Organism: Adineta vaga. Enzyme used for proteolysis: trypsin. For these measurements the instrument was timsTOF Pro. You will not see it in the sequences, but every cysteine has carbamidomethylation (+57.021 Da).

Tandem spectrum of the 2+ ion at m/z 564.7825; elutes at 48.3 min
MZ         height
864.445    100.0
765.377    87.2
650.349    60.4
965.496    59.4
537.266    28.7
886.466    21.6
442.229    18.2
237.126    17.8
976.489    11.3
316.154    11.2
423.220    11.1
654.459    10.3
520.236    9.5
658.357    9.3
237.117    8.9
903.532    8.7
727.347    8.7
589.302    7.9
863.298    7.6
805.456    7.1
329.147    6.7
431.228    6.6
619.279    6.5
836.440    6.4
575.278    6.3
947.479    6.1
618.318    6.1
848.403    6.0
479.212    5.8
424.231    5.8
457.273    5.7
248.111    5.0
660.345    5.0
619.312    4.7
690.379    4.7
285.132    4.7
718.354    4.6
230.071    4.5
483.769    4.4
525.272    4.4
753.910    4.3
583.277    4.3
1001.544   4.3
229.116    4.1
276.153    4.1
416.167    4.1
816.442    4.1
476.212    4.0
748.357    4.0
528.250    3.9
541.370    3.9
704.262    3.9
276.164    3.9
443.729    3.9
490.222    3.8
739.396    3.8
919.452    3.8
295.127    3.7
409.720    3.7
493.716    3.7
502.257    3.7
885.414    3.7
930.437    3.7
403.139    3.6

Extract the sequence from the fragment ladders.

Precursor record: m/z 564.7825 | charge 2+ | neutral mass 1127.550 Da.

From the C-terminus, the y series, with water plus one proton (19.018) as its origin:
y2 276.153: +257.135 = a mass that would fit A + W, or E + K, or R + T
y3 423.220: +147.067 = F
y4 537.266: +114.046 = N
y5 650.349: +113.083 = L/I
y6 765.377: +115.028 = D
y7 864.445: +99.068 = V
y8 965.496: +101.051 = T
MH+ minus the last y ion: 163.06 = Y

So far the sequence reads YTVDLNF[257.135 Da], with masses in place of the unread parts. Leu and Ile weigh the same, so both are written L.

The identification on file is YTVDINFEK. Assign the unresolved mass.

257.135: EK, 257.138 by calculation
The peptide's calculated mass is 1127.550 Da.

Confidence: confident, 99%
Peak labels: y2 276.153; y3 423.220; y4 537.266; y5 650.349; y6 765.377; y7 864.445; y8 965.496; b4 479.212; y4-NH3 520.236; y6-NH3 748.357; y8-H2O 947.479; internal DI 229.116; internal VDIN 442.229